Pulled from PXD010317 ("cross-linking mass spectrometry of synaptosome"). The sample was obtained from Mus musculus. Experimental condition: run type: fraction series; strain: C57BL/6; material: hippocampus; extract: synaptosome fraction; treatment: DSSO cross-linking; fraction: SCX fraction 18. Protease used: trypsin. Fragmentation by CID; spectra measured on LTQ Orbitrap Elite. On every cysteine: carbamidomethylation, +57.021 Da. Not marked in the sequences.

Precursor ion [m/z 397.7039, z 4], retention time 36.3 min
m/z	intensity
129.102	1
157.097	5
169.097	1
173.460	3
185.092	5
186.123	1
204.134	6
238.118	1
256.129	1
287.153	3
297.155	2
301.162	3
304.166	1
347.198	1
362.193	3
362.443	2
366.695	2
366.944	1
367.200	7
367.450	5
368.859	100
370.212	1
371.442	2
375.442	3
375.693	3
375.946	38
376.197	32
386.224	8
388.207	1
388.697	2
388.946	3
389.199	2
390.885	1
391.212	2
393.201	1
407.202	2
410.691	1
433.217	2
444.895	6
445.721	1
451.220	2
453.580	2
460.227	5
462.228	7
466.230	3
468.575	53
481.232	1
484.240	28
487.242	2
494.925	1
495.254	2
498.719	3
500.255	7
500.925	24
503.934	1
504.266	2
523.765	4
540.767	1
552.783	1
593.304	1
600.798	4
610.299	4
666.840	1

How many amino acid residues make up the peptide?
Length: 15 residues.

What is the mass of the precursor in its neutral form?
A neutral mass of 1586.786 Da follows from (m/z − 1.00728) × 4.

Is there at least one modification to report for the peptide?
Negative.

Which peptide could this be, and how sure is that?
SPALDGKVERDSEGK (confidence 0.99)

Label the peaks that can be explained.
204.134 -> y2 +GK, 410.691 -> y7++, 460.227 -> y8++ +V, 552.783 -> y10++ +GK, 368.859 -> y10+++, 610.299 -> y11++ +D, 407.202 -> y11+++, 666.840 -> y12++ +L, 444.895 -> y12+++, 468.575 -> y13+++ +A, 500.925 -> y14+++ +P, 375.946 -> y14++++, 185.092 -> b2 +SP, 256.129 -> b3 +A, 484.240 -> b5 +LD, 462.228 -> b13+++, 481.232 -> b14+++ +G, 129.102 -> y1-H2O, 186.123 -> y2-H2O, 451.220 -> y8-H2O++, 238.118 -> b3-H2O, 466.230 -> b5-H2O, 157.097 -> a2, 393.201 -> precursor-H2O++++, 169.097 -> internal PA, 376.197 -> y14++++ isotope